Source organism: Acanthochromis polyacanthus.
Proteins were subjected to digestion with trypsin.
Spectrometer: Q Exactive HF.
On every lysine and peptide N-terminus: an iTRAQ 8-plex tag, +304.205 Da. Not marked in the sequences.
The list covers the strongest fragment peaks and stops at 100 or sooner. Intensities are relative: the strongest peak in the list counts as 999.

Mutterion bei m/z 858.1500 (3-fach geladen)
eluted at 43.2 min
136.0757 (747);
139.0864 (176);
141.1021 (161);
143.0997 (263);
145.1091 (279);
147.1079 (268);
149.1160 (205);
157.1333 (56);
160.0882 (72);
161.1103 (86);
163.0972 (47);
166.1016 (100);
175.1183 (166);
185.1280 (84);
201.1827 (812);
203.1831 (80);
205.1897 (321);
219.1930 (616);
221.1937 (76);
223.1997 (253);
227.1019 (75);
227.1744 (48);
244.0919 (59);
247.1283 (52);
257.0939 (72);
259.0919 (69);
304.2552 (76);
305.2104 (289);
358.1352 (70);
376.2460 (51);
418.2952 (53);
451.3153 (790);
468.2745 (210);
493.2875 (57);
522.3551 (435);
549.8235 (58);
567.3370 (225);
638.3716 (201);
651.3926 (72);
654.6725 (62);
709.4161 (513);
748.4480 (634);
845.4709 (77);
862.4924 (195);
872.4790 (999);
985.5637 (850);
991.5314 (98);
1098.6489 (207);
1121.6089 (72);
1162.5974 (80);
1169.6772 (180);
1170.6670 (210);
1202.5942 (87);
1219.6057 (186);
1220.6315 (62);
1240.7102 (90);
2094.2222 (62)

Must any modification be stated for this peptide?
No, nothing to report.

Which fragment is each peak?
136.0757,imm. Y
157.1333,int(LA-CO)
185.1280,int(LA)
227.1019,int(PE)
227.1744,int(LL)
244.0919,int(NE)
305.2104,whole tag
358.1352,int(NEN)
451.3153,y1+
468.2745,b1+
522.3551,y2+
567.3370,b2+
638.3716,b3+
651.3926,y3+
709.4161,b4+
748.4480,y4+
845.4709,y5-NH3+
862.4924,y5+
872.4790,b5+
985.5637,b6+
991.5314,y6+
1098.6489,b7+
1162.5974,y8+
1169.6772,b8+
1202.5942,y9-NH3+
1219.6057,y9+
1240.7102,b9+

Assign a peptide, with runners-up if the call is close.
YVAAYLLAALGGNENPEAK (fairly high)

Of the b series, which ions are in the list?
b1, b2, b3, b4, b5, b6, b7, b8 and b9.